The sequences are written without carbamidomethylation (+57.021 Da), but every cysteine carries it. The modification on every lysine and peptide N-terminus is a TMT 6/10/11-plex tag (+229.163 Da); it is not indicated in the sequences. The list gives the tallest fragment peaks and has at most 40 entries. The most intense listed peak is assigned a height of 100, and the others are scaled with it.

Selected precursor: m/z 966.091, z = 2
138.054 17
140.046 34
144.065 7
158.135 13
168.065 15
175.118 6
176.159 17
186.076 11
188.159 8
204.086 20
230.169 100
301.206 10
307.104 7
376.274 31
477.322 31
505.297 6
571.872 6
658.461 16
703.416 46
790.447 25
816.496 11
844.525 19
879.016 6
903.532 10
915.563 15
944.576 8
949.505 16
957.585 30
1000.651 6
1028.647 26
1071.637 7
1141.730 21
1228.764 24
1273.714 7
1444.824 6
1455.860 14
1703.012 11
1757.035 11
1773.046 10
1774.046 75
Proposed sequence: AKGEALLSPETK
Assignment confidence: 99%
Molecular formula: C78[13C]12H154N17[15N]3O25; Calculated mass: 1930.1708 Da; Backbone bonds with an ion: 9 of 11; From protein: Thyroglobulin type-1 domain-containing protein (NEMVEDRAFT_v1g107430, A7S7C1); Location: 78-89; Order not shown by the fragments: G3-E4, P9-E10
Annotation: 230.169 -> cleaved tag, 301.206 -> b1, 376.274 -> y1, 477.322 -> y2, 658.461 -> b2, 703.416 -> y4, 790.447 -> y5, 844.525 -> b4, 903.532 -> y6, 915.563 -> b5, 957.585 -> p-NH3++, 1000.651 -> a6, 1028.647 -> b6, 1141.730 -> b7, 1228.764 -> b8, 1273.714 -> y10

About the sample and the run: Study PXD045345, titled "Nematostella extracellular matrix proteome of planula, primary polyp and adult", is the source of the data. The sample derives from Nematostella vectensis. Conditions of this sample: material: decellularized mesoglea (extracellular matrix). Protease for the digest: trypsin. Spectra from Q Exactive.